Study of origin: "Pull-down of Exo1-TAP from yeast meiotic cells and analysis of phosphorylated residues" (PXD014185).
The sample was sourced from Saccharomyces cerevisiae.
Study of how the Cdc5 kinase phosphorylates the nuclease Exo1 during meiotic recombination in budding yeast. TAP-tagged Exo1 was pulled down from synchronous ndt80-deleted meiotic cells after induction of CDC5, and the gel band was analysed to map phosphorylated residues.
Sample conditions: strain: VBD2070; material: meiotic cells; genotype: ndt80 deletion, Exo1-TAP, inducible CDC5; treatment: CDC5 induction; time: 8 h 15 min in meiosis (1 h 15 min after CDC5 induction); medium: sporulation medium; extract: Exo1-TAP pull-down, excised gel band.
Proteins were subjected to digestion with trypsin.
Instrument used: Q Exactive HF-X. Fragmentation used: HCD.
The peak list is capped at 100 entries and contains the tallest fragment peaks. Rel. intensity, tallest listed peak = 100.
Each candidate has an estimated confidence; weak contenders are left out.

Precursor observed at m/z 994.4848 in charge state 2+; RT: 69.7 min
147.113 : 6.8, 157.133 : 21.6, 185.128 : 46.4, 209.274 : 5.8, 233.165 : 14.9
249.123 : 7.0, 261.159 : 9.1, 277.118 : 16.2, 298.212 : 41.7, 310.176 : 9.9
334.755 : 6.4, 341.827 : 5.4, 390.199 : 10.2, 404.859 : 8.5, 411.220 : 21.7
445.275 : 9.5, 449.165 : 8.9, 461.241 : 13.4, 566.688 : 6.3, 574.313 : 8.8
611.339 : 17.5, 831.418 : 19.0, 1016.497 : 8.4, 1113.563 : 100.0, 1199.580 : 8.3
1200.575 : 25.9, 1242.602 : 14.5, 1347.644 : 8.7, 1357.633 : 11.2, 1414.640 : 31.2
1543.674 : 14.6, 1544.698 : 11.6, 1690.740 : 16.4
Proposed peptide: AIIFEGDEPGQGYSITYK 99%
Modified residues: none | Monoisotopic mass: 1986.9575 Da | Precursor mass error: -1.2 ppm | Share of listed intensity explained: 82% | Cleavages seen: 13 of 17 | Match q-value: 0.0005 | Species: Saccharomyces cerevisiae | Order taken from the database: A1-I2, G10-Q11, G12-Y13, S14-I15
What each peak is:
147.11 y(1) +K
310.18 y(2) +Y
411.22 y(3) +T
611.34 y(5) +SI
831.42 y(7) +GY
1016.50 y(9) +GQ
1113.56 y(10) +P
1242.60 y(11) +E
1357.63 y(12) +D
1414.64 y(13) +G
1543.67 y(14) +E
1690.74 y(15) +F
185.13 b(2) +AI
298.21 b(3) +I
445.28 b(4) +F
574.31 b(5) +E
157.13 a(2)
233.17 internal-IF-CO
249.12 internal-FE-CO
261.16 internal-IF
277.12 internal-FE
390.20 internal-IFE
449.17 internal-FEGD